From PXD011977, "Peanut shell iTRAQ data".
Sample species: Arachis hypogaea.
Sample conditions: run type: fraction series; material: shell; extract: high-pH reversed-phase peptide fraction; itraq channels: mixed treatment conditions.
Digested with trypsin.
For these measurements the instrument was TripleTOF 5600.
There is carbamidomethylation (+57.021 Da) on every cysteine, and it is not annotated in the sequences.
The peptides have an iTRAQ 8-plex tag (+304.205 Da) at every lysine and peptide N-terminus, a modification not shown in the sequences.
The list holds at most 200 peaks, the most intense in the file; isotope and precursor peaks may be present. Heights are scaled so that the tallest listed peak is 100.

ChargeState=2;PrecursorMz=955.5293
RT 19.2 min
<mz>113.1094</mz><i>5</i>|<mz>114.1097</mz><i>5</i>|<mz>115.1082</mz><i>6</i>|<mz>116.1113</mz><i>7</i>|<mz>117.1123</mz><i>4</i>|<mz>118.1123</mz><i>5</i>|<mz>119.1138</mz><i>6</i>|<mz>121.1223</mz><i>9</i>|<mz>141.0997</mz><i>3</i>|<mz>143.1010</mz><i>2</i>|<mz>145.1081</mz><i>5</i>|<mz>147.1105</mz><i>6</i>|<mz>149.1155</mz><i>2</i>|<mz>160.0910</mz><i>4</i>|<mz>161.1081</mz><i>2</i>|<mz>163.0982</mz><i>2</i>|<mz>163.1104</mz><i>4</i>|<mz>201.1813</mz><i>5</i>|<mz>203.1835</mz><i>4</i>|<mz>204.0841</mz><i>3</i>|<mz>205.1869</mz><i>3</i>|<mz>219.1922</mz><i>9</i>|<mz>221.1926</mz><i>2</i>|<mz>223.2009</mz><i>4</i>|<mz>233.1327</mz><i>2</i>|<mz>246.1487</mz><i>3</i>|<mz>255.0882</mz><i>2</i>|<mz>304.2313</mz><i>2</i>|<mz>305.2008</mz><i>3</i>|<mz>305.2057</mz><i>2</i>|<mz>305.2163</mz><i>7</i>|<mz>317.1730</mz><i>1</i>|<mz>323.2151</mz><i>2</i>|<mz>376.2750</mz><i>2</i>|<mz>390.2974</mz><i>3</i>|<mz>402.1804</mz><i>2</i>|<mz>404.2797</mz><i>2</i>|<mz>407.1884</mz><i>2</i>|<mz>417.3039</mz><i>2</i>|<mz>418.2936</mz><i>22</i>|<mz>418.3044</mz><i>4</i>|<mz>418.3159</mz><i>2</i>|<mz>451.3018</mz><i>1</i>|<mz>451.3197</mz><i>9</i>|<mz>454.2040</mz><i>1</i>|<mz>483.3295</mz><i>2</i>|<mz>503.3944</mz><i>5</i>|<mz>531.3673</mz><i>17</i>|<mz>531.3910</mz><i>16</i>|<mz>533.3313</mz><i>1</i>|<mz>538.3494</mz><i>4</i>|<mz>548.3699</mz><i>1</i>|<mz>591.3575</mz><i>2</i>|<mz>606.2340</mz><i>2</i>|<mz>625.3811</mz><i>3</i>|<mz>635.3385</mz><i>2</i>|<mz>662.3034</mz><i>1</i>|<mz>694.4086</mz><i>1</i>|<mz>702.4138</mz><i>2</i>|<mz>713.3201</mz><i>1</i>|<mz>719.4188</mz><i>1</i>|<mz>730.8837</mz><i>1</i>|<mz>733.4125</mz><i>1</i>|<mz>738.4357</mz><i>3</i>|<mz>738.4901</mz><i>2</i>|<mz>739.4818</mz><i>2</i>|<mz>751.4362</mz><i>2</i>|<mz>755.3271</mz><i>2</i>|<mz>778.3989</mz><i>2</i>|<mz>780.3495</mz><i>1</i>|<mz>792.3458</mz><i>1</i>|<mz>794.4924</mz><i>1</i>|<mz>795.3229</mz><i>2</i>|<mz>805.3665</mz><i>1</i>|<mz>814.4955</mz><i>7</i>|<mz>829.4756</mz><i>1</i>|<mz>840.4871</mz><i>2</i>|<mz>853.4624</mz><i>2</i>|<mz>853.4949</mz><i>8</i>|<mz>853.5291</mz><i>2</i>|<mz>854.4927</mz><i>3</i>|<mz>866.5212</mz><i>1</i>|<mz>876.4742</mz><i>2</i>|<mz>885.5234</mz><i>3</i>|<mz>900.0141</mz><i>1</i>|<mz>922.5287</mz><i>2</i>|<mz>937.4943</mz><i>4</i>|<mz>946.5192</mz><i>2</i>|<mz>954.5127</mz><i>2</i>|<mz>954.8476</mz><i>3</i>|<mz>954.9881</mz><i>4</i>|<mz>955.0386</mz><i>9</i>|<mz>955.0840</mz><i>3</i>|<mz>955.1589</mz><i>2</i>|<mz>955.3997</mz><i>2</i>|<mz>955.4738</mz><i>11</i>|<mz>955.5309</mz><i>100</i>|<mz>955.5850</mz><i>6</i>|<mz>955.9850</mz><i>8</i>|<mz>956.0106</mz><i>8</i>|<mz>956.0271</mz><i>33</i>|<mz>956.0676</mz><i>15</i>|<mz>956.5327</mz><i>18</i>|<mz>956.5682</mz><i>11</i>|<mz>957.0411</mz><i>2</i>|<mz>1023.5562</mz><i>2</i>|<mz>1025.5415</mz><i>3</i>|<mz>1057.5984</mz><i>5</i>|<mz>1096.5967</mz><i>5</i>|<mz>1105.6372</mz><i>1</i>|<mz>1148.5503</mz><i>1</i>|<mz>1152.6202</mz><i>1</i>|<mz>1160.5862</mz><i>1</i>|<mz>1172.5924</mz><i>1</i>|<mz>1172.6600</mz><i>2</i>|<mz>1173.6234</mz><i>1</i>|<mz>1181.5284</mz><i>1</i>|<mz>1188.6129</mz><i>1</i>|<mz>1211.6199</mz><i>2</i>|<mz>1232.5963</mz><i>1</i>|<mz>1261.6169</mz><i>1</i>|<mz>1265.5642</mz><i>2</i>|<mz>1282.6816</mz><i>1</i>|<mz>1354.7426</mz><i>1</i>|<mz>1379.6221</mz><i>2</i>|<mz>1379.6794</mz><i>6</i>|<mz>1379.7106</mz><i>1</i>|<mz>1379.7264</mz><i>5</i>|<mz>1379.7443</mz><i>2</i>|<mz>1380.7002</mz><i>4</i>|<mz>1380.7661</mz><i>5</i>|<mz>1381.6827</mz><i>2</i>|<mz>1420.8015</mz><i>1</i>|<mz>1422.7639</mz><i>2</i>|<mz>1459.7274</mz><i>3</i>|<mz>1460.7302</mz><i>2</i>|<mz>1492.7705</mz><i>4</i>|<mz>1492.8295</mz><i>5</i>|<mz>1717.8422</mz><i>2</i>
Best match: LLPADAGN[+0.9840]DLSSK, fairly high
Theoretical neutral mass: 1909.0618 Da; Precursor mass error: -9.3 ppm; Matched intensity: 25%; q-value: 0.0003; Order taken from the database: P3-A4, G7-N8
Labelled peaks:
- reporter, 113.1094
- reporter, 114.1097
- reporter, 115.1082
- reporter, 116.1113
- reporter, 117.1123
- reporter, 118.1123
- reporter, 119.1138
- reporter, 121.1223
- a1+, 390.2974
- b1+, 418.2936
- y1+, 451.3197
- a2+, 503.3944
- b2+, 531.3910
- y2+, 538.3494
- y3+, 625.3811
- b5+, 814.4955
- y5+, 853.4949
- y5+ 13C, 854.4927
- b6+, 885.5234
- prec-H2O++, 946.5192
- y7+, 1025.5415
- b8+, 1057.5984
- y8+, 1096.5967
- b9+, 1172.5924
- y9+, 1211.6199
- b11-H2O+, 1354.7426
- y11+, 1379.7106
- y12+, 1492.7705